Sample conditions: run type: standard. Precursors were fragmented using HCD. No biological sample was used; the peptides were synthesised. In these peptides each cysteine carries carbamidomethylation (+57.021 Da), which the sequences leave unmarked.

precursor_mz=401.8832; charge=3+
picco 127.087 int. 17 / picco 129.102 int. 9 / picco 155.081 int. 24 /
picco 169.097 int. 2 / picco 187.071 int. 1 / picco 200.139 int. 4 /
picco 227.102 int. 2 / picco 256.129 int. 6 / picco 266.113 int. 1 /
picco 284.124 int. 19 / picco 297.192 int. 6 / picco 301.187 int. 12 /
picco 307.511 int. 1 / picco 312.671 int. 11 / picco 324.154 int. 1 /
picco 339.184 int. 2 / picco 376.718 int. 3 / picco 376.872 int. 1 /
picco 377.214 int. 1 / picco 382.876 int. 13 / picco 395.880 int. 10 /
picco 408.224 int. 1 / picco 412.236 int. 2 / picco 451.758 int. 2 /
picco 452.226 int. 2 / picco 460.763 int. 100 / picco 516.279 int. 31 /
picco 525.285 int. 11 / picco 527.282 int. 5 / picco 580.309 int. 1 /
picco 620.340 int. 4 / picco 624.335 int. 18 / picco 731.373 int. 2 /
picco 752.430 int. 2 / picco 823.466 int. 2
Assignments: 301.19 [y3], 527.28 [y5], 624.34 [y6], 312.67 [y6^2], 752.43 [y7], 376.72 [y7^2], 823.47 [y8], 412.24 [y8^2], 460.76 [y9^2], 307.51 [y9^3], 525.29 [y10^2], 382.88 [y11^3], 155.08 [b2], 284.12 [b3], 580.31 [b6], 339.18 [b7^2], 129.10 [y1-18], 451.76 [y9-18^2], 516.28 [y10-18^2], 266.11 [b3-18], 127.09 [a2], 256.13 [a3], 395.88 [p-18^3], 169.10 [internal PA], 200.14 [internal AK], 227.10 [internal PE], 297.19 [internal PAK], 324.15 [internal PEP], 620.34 [internal PEPAKP]
Putative IDs:
- GPEPAKPPEPGK [firm, 99%]
Molecular formula: C54H86N14O17 | Calculated monoisotopic mass: 1202.6295 Da | Precursor error: -1.5 ppm | Order not shown by the fragments: P8-E9, P10-K12